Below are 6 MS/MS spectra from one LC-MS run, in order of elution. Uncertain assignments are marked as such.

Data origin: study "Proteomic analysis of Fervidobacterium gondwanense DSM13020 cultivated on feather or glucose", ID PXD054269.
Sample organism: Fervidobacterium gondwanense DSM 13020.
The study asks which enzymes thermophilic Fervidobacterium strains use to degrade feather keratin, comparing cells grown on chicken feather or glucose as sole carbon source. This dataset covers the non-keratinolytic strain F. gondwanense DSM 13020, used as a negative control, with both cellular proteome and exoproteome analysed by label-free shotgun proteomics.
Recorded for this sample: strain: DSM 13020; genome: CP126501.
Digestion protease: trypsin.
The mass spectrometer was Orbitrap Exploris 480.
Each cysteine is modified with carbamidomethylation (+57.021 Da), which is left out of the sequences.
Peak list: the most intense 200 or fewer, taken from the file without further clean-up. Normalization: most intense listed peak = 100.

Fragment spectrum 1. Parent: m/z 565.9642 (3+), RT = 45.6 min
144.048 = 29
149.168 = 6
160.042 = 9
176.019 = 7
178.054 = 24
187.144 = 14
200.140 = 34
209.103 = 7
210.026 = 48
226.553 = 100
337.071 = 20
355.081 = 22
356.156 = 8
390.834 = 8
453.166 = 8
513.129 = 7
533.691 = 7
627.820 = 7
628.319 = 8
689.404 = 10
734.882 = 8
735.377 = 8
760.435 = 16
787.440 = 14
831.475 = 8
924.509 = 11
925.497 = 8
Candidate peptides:
  NITIGSDAHSLNQIGR (fairly confident, 90%)
Theoretical neutral mass: 1694.8700 Da; Protein match: Histidinol-phosphatase (SAMN02745226_01359, A0A1M7SYF6)
Assigned peaks: a2 = 200.140 | y12²⁺ = 627.820 | y12²⁺+i = 628.319 | y14²⁺ = 734.882 | y14²⁺+i = 735.377 | y7 = 787.440 | y8 = 924.509

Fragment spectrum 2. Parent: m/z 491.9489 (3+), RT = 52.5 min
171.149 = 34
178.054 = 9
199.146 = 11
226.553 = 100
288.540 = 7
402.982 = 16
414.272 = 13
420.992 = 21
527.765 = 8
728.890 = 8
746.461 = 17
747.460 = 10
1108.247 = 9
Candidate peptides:
  VVLSDDVFGKPAVK (tentative, 60%)
Assigned peaks: a2 = 171.149 | b2 = 199.146 | y4 = 414.272 | y7 = 746.461 | y7+i = 747.460

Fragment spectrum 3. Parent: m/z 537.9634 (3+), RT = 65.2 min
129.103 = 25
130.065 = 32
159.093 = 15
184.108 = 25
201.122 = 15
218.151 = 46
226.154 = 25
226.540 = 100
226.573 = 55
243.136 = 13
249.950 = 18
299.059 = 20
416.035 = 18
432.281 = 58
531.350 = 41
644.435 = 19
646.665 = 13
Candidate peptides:
  NPPKTWDELVTIAK (fairly confident, 90%)
Theoretical neutral mass: 1610.8668 Da; Protein match: Carbohydrate ABC transporter substrate-binding protein, CUT1 family (SAMN02745226_00049, A0A1M7RR52)
Assigned peaks: y1-H2O = 129.103 | W immonium = 159.093 | a2 = 184.108 | y2-NH3 = 201.122 | y2 = 218.151 | internal-PK = 226.154 | internal-EL = 243.136 | y4 = 432.281 | y5 = 531.350 | y6 = 644.435

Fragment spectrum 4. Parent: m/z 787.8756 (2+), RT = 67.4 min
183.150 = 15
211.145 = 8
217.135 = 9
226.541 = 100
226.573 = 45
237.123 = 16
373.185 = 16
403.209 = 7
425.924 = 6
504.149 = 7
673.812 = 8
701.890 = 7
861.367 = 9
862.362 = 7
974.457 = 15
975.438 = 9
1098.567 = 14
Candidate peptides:
  EVPFQLEDVDGNGR (fairly confident, 90%)
Theoretical neutral mass: 1573.7372 Da; Protein match: EF-hand domain-containing protein (SAMN02745226_01306, A0A1M7SVZ7)
Assigned peaks: y4 = 403.209 | y12²⁺ = 673.812 | y8 = 861.367 | y9 = 974.457

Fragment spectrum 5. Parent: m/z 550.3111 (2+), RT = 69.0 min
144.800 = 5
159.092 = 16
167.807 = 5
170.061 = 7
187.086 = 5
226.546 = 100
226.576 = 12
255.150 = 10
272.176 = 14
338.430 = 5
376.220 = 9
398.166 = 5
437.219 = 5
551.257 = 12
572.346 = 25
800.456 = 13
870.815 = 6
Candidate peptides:
  WLDIPVGTAK (fairly confident, 90%)
Theoretical neutral mass: 1098.6073 Da; Protein match: 2',3'-cyclic-nucleotide 2'-phosphodiesterase / 3'-nucleotidase (SAMN02745226_00951, A0A1M7SJK9)
Assigned peaks: W immonium = 159.092 | a2 = 272.176 | y4 = 376.220 | y6 = 572.346 | y8 = 800.456

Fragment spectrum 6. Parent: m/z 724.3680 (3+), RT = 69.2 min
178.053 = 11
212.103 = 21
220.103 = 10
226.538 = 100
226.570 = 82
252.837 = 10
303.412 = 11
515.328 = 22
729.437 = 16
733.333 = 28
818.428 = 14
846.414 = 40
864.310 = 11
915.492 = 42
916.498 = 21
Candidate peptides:
  VHYGEFLPNAQGEDVVAGIR (fairly confident, 90%)
Theoretical neutral mass: 2170.0807 Da; Protein match: Pyruvate, phosphate dikinase (SAMN02745226_00613, A0A1M7S7Q3)
Assigned peaks: y5 = 515.328 | y7 = 729.437 | b6 = 733.333 | a7 = 818.428 | b7 = 846.414 | y9 = 915.492 | y9+i = 916.498